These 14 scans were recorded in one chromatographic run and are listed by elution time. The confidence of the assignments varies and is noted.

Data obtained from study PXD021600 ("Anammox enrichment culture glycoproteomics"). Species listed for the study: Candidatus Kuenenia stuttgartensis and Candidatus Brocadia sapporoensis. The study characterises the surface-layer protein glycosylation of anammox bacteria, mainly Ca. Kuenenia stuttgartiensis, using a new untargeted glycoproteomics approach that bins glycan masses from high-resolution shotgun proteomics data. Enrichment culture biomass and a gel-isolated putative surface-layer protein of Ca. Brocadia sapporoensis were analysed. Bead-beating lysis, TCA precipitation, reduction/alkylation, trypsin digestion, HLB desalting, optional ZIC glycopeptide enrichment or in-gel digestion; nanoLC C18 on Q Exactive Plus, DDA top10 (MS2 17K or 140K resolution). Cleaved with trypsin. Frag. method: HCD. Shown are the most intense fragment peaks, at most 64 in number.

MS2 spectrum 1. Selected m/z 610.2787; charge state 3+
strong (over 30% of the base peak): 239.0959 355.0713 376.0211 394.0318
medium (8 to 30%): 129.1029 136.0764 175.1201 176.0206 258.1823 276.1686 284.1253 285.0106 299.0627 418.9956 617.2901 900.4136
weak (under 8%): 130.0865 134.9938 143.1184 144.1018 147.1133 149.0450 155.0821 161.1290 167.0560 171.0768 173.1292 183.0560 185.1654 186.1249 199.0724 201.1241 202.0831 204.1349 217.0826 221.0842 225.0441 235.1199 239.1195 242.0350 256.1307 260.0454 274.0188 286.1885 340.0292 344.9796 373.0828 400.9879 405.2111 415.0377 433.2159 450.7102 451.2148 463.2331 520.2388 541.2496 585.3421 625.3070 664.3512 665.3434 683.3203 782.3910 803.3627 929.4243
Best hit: VPHEVYGM(+15.99)PGEPDNSGK (prob. 0.90)
Intensity explained: 18%
Fragment ions: 129.1029 [y1-H2O], 130.0865 [y1-NH3], 136.0764 [immonium Y], 147.1133 [y1], 186.1249 [y2-H2O], 204.1349 [y2], 405.2111 [y4], 450.7102 [y9²⁺], 463.2331 [b4], 520.2388 [y5], 617.2901 [y6], 782.3910 [b7], 803.3627 [y8], 900.4136 [y9], 929.4243 [b8]

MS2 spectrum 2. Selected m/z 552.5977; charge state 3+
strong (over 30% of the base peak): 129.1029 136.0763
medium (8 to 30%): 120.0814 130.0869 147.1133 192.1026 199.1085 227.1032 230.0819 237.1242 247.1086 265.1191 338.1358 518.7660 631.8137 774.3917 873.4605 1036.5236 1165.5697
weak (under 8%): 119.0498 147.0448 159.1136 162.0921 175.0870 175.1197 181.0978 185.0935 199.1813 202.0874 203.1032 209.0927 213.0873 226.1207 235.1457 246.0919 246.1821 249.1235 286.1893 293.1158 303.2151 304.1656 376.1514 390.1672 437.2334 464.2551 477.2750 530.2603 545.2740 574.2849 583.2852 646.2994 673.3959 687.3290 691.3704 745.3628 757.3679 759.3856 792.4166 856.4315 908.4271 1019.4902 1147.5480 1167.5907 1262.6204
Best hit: YTEPEYVD(-18.01)GRGPYK (prob. 0.85)
Intensity explained: 69%
Protein match: Hydroxylamine oxidoreductase (hao, Q1PX48)
Fragment ions: 129.1029 [y1-H2O], 130.0869 [y1-NH3], 136.0763 [immonium Y], 147.1133 [y1], 199.1085 [EP-CO internal], 209.0927 [EP-H2O internal], 227.1032 [EP internal], 237.1242 [a2], 247.1086 [b2-H2O], 265.1191 [b2], 293.1158 [EY internal], 376.1514 [b3-H2O], 390.1672 [PEY internal], 437.2334 [y8²⁺], 464.2551 [y4], 518.7660 [y9²⁺], 574.2849 [y10-H2O²⁺], 583.2852 [y10²⁺], 631.8137 [y11²⁺], 687.3290 [y12-H2O²⁺], 757.3679 [y7-NH3], 774.3917 [y7], 856.4315 [y8-NH3], 873.4605 [y8], 1019.4902 [y9-NH3], 1036.5236 [y9], 1147.5480 [y10-H2O], 1165.5697 [y10], 1262.6204 [y11]

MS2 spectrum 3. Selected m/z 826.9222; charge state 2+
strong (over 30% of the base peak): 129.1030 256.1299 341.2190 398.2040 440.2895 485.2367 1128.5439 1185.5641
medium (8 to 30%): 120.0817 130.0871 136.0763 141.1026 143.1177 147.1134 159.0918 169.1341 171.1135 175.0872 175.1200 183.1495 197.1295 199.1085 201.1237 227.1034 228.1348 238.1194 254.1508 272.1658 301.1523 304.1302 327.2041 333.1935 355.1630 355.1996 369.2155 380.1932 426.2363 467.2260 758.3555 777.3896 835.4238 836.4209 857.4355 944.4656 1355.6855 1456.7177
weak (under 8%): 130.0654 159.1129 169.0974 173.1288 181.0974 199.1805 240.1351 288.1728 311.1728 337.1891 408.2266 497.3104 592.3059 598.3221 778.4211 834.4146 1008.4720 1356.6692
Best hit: VPTGLGPSSVC(+57.02)LSPD(-18.01)GK (prob. 0.85)
Intensity explained: 64%
Fragment ions: 129.1030 [y1-H2O], 130.0871 [y1-NH3], 143.1177 [GL-CO internal], 147.1134 [y1], 169.1341 [a2], 171.1135 [GL internal], 173.1288 [LS-CO internal], 181.0974 [PT-H2O internal], 197.1295 [b2], 199.1085 [PT internal], 201.1237 [LS internal], 228.1348 [GLG internal], 238.1194 [PTG-H2O internal], 256.1299 [PTG internal], 301.1523 [y3], 327.2041 [a4], 337.1891 [b4-H2O], 355.1996 [b4], 369.2155 [PTGL internal], 380.1932 [y4-H2O], 398.2040 [y4], 426.2363 [PTGLG internal], 467.2260 [y5-H2O], 485.2367 [y5], 598.3221 [y6], 758.3555 [y7], 777.3896 [y16²⁺], 778.4211 [b9-H2O], 944.4656 [y9], 1128.5439 [y11], 1185.5641 [y12], 1456.7177 [y15]

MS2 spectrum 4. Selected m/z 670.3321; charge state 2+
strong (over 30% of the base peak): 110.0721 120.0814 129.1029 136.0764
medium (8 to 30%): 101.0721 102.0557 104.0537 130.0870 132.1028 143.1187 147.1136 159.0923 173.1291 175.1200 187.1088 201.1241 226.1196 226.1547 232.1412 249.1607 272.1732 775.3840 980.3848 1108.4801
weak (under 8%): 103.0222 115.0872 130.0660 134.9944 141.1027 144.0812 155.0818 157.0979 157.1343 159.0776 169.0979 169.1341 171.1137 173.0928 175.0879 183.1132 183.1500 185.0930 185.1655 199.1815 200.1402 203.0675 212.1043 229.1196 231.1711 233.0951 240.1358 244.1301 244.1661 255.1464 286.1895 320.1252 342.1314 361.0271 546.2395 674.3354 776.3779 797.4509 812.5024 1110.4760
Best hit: KPPGMYTMSDVL via the M+1 peak (prob. 0.75)
Fragment ions: 104.0537 [immonium M], 132.1028 [y1], 136.0764 [immonium Y], 226.1547 [b2], 231.1711 [y2], 546.2395 [b10-NH3²⁺], 674.3354 [b6], 775.3840 [b7], 1108.4801 [b10]

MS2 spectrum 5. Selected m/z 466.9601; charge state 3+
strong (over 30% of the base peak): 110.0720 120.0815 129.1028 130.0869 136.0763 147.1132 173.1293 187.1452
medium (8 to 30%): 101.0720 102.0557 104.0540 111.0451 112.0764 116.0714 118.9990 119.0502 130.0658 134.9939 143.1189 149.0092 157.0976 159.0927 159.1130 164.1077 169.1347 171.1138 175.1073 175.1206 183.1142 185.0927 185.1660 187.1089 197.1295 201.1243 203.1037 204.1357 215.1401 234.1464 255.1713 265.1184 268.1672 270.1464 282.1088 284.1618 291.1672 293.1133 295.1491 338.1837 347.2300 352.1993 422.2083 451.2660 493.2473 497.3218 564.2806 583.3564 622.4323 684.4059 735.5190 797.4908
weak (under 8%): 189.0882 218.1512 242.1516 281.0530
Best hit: KLIIPGLVAAMSGK via the M+1 peak (prob. 0.99)
Intensity explained: 31%
Fragment ions: 104.0540 [immonium M], 129.1028 [y1-H2O], 130.0869 [y1-NH3], 147.1132 [y1], 169.1347 [b3-H2O²⁺], 187.1089 [y2-NH3], 204.1357 [y2], 242.1516 [VAA internal], 268.1672 [IPG internal], 291.1672 [y3], 422.2083 [y4], 493.2473 [y5], 564.2806 [y6], 622.4323 [b6], 735.5190 [b7]

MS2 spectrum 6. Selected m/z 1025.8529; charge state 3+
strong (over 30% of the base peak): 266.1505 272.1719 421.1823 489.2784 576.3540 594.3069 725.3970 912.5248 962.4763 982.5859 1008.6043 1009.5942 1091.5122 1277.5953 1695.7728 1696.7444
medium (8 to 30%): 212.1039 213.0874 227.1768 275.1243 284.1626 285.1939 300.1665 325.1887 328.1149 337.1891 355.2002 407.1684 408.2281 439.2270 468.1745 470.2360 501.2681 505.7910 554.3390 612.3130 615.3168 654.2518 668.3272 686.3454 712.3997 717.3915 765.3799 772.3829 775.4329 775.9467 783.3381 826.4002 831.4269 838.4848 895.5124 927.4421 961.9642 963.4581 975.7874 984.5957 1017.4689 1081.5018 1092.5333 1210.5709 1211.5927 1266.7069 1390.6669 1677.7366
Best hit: LLANKGDSLPVSAIPDDGTWPTGTTQYEK via the M+1 peak (prob. 0.90)
Intensity explained: 19%
Protein match: Pyruvate:ferredoxin (Flavodoxin) oxidoreductase (nifJ, Q1Q552)
Fragment ions: 227.1768 [b2], 439.2270 [y3], 668.3272 [y5], 712.3997 [b7], 826.4002 [y7], 912.5248 [b9], 927.4421 [y8], 1210.5709 [y10], 1266.7069 [b13], 1677.7366 [y15-H2O], 1695.7728 [y15]

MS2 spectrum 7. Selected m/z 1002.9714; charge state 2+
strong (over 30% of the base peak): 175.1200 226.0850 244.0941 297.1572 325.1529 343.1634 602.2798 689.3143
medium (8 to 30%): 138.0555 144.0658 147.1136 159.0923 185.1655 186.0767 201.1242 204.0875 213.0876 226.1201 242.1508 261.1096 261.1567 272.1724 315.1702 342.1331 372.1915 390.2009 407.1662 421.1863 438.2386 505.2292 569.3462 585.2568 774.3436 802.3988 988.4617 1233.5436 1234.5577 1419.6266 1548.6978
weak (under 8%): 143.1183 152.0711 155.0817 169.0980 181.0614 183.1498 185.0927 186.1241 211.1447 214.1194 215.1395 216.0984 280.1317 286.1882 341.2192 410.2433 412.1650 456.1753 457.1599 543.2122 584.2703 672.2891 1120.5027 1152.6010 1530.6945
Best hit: ENVIQWNMGELSPDENK via the M+2 peak (prob. 0.99)
Intensity explained: 65%
Fragment ions: 147.1136 [y1], 159.0923 [immonium W], 185.0927 [SP internal], 186.1241 [NV-CO internal], 201.1242 [LS internal], 213.0876 [PD internal], 214.1194 [NV internal], 216.0984 [a2], 226.0850 [b2-H2O], 242.1508 [IQ internal], 244.0941 [b2], 261.1567 [y2], 315.1702 [a3], 325.1529 [b3-H2O], 341.2192 [VIQ internal], 342.1331 [PDE internal], 343.1634 [b3], 372.1915 [y3-H2O], 390.2009 [y3], 438.2386 [b4-H2O], 456.1753 [PDEN internal], 505.2292 [y4], 584.2703 [y5-H2O], 585.2568 [y5-NH3], 602.2798 [y5], 672.2891 [y6-NH3], 689.3143 [y6], 774.3436 [y13²⁺], 802.3988 [y7], 988.4617 [y9], 1233.5436 [y11], 1234.5577 [y11 13C], 1419.6266 [y12]

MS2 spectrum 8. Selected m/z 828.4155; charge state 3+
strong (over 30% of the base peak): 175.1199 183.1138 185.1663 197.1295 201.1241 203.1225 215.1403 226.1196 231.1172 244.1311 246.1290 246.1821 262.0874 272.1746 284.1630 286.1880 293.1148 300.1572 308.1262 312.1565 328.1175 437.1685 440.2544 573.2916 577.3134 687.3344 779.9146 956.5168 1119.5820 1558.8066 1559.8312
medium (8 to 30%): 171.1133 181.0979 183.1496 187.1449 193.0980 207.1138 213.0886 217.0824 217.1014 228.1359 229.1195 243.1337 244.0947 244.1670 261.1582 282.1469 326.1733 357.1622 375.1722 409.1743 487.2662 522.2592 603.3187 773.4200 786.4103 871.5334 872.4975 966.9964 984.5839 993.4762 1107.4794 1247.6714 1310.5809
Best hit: SGYEITC(+57.02)LPVDKYGLVNPDDVK via the M+1 peak (prob. 0.99)
Intensity explained: 38%
Fragment ions: 246.1821 [y2], 308.1262 [b3], 312.1565 [PVD internal], 328.1175 [PDD internal], 357.1622 [ITC(+57.02)-H2O internal], 375.1722 [ITC(+57.02) internal], 409.1743 [a4], 437.1685 [b4], 440.2544 [PVDK internal], 573.2916 [y5], 603.3187 [PVDKY internal], 687.3344 [y6], 779.9146 [y14²⁺], 786.4103 [y7], 956.5168 [y9], 966.9964 [y17²⁺], 1119.5820 [y10], 1247.6714 [y11], 1558.8066 [y14]

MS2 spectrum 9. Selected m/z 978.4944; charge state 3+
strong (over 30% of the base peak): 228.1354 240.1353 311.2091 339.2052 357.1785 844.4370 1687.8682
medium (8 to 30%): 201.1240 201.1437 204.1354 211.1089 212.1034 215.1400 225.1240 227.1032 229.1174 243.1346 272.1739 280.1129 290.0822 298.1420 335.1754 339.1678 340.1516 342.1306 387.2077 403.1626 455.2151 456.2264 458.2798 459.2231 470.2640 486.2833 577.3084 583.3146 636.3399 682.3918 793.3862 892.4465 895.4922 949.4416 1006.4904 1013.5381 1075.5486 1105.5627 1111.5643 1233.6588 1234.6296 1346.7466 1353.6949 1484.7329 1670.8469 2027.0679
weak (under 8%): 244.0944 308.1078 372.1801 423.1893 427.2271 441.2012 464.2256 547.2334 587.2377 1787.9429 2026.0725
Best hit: NIEIEC(+57.02)FPAAVPEDIKVNVSELEMGK via the M+2 peak (prob. 0.99)
Intensity explained: 77%
Protein match: Large ribosomal subunit protein bL25 (RplY, Q1Q7H1)
Fragment ions: 201.1240 [DI-CO internal], 204.1354 [y2], 211.1089 [b2-NH3], 215.1400 [IE-CO internal], 225.1240 [IE-H2O internal], 227.1032 [PE internal], 228.1354 [b2], 229.1174 [DI internal], 240.1353 [PAA internal], 243.1346 [IE internal], 280.1129 [C(+57.02)F-CO internal], 290.0822 [EC(+57.02) internal], 308.1078 [C(+57.02)F internal], 335.1754 [y3], 339.1678 [b3-H2O], 339.2052 [PAAV internal], 340.1516 [b3-NH3], 342.1306 [PED internal], 357.1785 [b3], 372.1801 [EIE internal], 387.2077 [FPAA internal], 441.2012 [VPED internal], 455.2151 [PEDI internal], 464.2256 [y4], 470.2640 [b4], 577.3084 [y5], 583.3146 [PEDIK internal], 793.3862 [y7], 844.4370 [y15²⁺], 892.4465 [y8], 1006.4904 [y9], 1013.5381 [y19²⁺], 1105.5627 [y10], 1233.6588 [y11], 1234.6296 [b22²⁺], 1346.7466 [y12], 1670.8469 [y15-NH3], 1687.8682 [y15], 2026.0725 [y19], 2027.0679 [y19 13C]

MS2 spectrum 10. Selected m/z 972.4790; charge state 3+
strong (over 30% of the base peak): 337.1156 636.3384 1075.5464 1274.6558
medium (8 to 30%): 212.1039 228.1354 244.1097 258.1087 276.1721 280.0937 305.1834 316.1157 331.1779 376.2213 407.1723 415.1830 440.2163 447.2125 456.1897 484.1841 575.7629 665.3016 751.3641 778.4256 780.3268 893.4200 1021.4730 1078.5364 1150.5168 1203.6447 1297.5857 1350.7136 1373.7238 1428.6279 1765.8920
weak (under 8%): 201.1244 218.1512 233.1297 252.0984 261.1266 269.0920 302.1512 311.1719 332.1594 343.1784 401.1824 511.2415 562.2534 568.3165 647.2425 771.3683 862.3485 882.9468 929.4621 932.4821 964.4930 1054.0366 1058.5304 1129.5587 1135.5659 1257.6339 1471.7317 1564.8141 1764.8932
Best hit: HADNNLDIQEFMIVPVNADSFANALR via the M+1 peak (prob. 0.90)
Intensity explained: 31%
Protein match: Enolase (eno, Q1PYT0)
Fragment ions: 311.1719 [PVN internal], 447.2125 [b8²⁺], 511.2415 [b9²⁺], 575.7629 [b10²⁺], 665.3016 [b6], 771.3683 [b13²⁺], 778.4256 [y7], 780.3268 [b7], 893.4200 [b8], 964.4930 [y9], 1021.4730 [b9], 1078.5364 [y10], 1150.5168 [b10], 1257.6339 [y12-NH3], 1274.6558 [y12], 1297.5857 [b11], 1373.7238 [y13], 1428.6279 [b12]

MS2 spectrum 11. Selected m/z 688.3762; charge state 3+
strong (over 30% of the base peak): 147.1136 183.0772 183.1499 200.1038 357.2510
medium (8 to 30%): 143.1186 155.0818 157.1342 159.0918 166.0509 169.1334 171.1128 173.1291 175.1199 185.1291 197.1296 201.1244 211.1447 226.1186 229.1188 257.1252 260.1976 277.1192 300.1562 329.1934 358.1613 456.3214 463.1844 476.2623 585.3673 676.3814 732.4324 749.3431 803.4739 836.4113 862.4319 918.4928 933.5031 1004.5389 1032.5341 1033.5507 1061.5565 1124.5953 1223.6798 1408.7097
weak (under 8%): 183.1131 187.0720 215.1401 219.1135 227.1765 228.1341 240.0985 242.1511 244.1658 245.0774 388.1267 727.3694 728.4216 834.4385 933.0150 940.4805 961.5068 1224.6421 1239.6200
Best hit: AQGILDEIVALDAFEVPIK, carrying a sodium ion in place of a proton (+21.982 Da) at an undetermined site (prob. 0.90)
Protein match: Putative hydroxylamine oxidoreductase hao (hao, Q1Q5N7)
Fragment ions: 143.1186 [GI-CO internal], 147.1136 [y1], 157.1342 [AL-CO internal], 169.1334 [VP-CO internal], 171.1128 [GI internal], 183.0772 [b2-NH3], 183.1499 [PI-CO internal], 185.1291 [AL internal], 187.0720 [DA internal], 197.1296 [VP internal], 200.1038 [b2], 201.1244 [LD-CO internal], 211.1447 [PI internal], 219.1135 [AF internal], 227.1765 [IL internal], 229.1188 [LD internal], 240.0985 [b3-NH3], 257.1252 [b3], 260.1976 [y2], 277.1192 [FE internal], 300.1562 [ALD internal], 357.2510 [y3], 456.3214 [y4], 463.1844 [DAFE internal], 585.3673 [y5], 732.4324 [y6], 749.3431 [b7], 803.4739 [y7], 834.4385 [a8], 862.4319 [b8], 918.4928 [y8], 933.5031 [a9], 961.5068 [b9], 1004.5389 [a10], 1032.5341 [b10]

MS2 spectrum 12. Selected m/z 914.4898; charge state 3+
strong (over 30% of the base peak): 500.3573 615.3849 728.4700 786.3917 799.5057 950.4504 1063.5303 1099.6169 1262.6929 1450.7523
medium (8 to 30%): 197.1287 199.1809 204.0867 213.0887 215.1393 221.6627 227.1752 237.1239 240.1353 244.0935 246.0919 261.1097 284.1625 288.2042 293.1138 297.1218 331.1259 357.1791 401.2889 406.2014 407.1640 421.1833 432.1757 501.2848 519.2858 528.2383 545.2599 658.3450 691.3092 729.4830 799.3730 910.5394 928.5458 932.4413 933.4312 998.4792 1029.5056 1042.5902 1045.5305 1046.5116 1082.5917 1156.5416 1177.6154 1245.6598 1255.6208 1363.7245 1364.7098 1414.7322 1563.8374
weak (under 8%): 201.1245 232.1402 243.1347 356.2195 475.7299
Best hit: ITSNELYELLLSTYGNEALDVLIR via the M+2 peak (prob. 0.99)
Intensity explained: 75%
Protein match: Peptidyl-prolyl cis-trans isomerase ppiD (psrA, Q1Q5X6)
Fragment ions: 197.1287 [b2-H2O], 199.1809 [LL-CO internal], 201.1245 [LS internal], 215.1393 [b2], 227.1752 [LL internal], 243.1347 [EL internal], 244.0935 [NE internal], 284.1625 [b3-H2O], 288.2042 [y2], 293.1138 [YE internal], 331.1259 [SNE internal], 356.2195 [y6-NH3²⁺], 357.1791 [NEL internal], 401.2889 [y3], 406.2014 [ELY internal], 432.1757 [TSNE internal], 500.3573 [y4], 519.2858 [LYEL internal], 528.2383 [b5-NH3], 545.2599 [b5], 615.3849 [y5], 658.3450 [b6], 728.4700 [y6], 799.5057 [y7], 910.5394 [y8-H2O], 928.5458 [y8], 932.4413 [b8-H2O], 933.4312 [b8-NH3], 950.4504 [b8], 1042.5902 [y9], 1045.5305 [b9-H2O], 1046.5116 [b9-NH3], 1063.5303 [b9], 1082.5917 [y10-NH3], 1099.6169 [y10], 1245.6598 [y11-NH3], 1262.6929 [y11], 1363.7245 [y12], 1450.7523 [y13], 1563.8374 [y14]

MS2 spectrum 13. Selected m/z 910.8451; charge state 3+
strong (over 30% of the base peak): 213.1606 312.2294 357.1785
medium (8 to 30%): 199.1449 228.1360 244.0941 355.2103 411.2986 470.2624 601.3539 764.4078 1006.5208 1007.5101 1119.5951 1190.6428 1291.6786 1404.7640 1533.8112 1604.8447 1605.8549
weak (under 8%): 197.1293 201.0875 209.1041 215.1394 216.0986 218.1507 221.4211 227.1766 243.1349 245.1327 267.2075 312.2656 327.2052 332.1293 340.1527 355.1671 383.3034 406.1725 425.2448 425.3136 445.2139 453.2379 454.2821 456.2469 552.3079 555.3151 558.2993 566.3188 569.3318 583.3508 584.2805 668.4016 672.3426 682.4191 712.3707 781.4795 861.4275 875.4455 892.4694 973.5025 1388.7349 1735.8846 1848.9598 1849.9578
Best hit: VIVVLNELLMAEITAINQYFVHAK via the M+2 peak (prob. 0.65); VIVVLN(+0.98)ELLMAEITAINQYFVHAK via the M+1 peak (prob. 0.30)
A deamidated peptide is hard to tell from a heavier isotope of the unmodified one.
Protein match: Bacterioferritin (bfr, Q1Q5F8)
Fragment ions, assuming the first: 197.1293 [IT-H2O internal], 199.1449 [VV internal], 201.0875 [AE internal], 209.1041 [HA internal], 213.1606 [b2], 215.1394 [IT internal], 216.0986 [NE-CO internal], 218.1507 [y2], 227.1766 [LL internal], 228.1360 [LN internal], 243.1349 [EL internal], 244.0941 [NE internal], 245.1327 [LM internal], 312.2294 [b3], 327.2052 [VLN internal], 332.1293 [MAE internal], 355.2103 [y3], 357.1785 [LNE internal], 383.3034 [a4], 406.1725 [NQY internal], 411.2986 [b4], 425.3136 [IVVL internal], 445.2139 [LMAE internal], 454.2821 [y4], 456.2469 [VLNE internal], 470.2624 [LNEL internal], 601.3539 [y5], 764.4078 [y6], 875.4455 [y7-NH3], 892.4694 [y7], 1006.5208 [y8], 1119.5951 [y9], 1190.6428 [y10], 1291.6786 [y11], 1404.7640 [y12], 1533.8112 [y13], 1604.8447 [y14], 1605.8549 [y14 13C], 1735.8846 [y15], 1848.9598 [y16], 1849.9578 [y16 13C]

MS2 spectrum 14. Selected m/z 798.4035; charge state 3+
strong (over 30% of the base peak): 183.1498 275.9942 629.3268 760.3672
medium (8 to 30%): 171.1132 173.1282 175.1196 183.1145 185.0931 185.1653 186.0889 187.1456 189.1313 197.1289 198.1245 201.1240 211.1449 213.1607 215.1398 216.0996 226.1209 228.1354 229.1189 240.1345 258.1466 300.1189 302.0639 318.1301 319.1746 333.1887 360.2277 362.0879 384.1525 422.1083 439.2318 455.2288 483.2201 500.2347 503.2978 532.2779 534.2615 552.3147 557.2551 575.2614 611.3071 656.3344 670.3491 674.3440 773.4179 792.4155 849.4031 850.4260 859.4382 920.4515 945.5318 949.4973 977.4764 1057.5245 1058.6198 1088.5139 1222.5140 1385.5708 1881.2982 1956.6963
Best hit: TTDVTGVVTLTGGAEMVMPGDNVK via the M+1 peak (prob. 0.90)
Intensity explained: 35%
Fragment ions: 185.0931 [b2-H2O], 186.0889 [GGA internal], 216.0996 [TGG internal], 240.1345 [VTG-H2O internal], 258.1466 [VTG internal], 300.1189 [b3-H2O], 318.1301 [b3], 360.2277 [y3], 384.1525 [PGDN internal], 483.2201 [PGDNV internal], 500.2347 [b5-H2O], 532.2779 [y5], 557.2551 [b6-H2O], 575.2614 [b6], 611.3071 [y6-H2O], 629.3268 [y6], 656.3344 [b7-H2O], 674.3440 [b7], 760.3672 [y7], 773.4179 [b8], 859.4382 [y8]